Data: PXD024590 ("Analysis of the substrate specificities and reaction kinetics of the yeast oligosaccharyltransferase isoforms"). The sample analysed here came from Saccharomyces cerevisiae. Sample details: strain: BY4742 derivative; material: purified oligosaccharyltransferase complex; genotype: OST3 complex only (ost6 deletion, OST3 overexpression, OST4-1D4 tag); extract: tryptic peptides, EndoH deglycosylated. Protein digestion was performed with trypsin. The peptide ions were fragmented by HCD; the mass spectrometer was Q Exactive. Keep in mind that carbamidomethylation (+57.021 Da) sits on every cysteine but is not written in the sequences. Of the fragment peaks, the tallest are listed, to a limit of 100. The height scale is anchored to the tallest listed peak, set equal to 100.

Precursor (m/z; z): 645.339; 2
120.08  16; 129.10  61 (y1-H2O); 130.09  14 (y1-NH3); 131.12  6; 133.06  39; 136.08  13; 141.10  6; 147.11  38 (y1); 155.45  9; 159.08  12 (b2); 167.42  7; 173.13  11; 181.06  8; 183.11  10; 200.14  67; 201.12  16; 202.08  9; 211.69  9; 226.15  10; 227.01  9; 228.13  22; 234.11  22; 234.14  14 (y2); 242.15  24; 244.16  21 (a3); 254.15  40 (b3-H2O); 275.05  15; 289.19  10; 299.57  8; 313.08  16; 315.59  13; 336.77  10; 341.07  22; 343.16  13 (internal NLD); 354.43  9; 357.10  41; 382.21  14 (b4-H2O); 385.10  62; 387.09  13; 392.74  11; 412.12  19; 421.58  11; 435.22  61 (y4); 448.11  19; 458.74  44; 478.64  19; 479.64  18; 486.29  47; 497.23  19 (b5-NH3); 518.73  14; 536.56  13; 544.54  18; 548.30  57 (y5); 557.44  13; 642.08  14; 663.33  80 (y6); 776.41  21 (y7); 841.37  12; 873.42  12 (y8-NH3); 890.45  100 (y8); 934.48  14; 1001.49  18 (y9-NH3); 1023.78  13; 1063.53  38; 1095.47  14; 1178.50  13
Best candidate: ASLQNLDISNSK
Confidence: 99%
Next best: none in contention
Monoisotopic mass: 1288.6623 Da
Bond coverage: 8 of 11
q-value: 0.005
Protein's organism: Saccharomyces cerevisiae
Neutral mass: 1288.663 Da
Cleavage: one end was not made by the enzyme